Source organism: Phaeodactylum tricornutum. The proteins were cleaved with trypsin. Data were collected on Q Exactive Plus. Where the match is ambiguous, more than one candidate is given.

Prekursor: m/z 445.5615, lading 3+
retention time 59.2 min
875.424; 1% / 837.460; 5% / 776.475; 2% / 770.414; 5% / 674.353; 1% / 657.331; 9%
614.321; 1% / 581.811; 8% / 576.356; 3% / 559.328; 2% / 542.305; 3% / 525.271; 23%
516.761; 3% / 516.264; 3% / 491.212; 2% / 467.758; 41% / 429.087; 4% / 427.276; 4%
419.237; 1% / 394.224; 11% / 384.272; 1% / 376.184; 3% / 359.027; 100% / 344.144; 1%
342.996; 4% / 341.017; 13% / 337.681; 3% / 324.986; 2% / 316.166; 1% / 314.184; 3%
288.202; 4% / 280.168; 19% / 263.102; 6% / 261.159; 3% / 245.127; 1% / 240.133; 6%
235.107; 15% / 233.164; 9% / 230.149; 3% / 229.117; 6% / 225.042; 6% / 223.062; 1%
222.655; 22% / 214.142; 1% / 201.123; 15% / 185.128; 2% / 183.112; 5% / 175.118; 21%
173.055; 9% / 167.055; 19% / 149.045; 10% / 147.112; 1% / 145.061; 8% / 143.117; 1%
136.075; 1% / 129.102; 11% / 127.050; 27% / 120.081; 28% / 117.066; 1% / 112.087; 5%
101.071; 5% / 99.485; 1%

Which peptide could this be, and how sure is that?
GDLDFLDDLRR - confident, 99%

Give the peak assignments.
175.12 (y(1)), 222.66 (y(3)++), 559.33 (y(4)), 280.17 (y(4)++), 674.35 (y(5)), 337.68 (y(5)++), 394.22 (y(6)++), 467.76 (y(7)++), 525.27 (y(8)++), 581.81 (y(9)++), 173.06 (b(2)), 427.28 (y(3)-NH3), 214.14 (y(3)-NH3++), 542.31 (y(4)-NH3), 657.33 (y(5)-NH3), 770.41 (y(6)-NH3), 516.26 (y(8)-H2O++), 516.76 (y(8)-NH3++), 145.06 (a(2)), 201.12 (int. DL-CO), 229.12 (int. DL), 233.16 (int. FL-CO), 235.11 (int. DF-CO), 261.16 (int. FL), 263.10 (int. DF), 344.14 (int. DLD), 376.18 (int. LDF), 491.21 (int. DLDF), 112.09 (imm(R-NH3)), 120.08 (imm(F))

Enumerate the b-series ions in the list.
b2.

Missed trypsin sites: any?
1: after R10.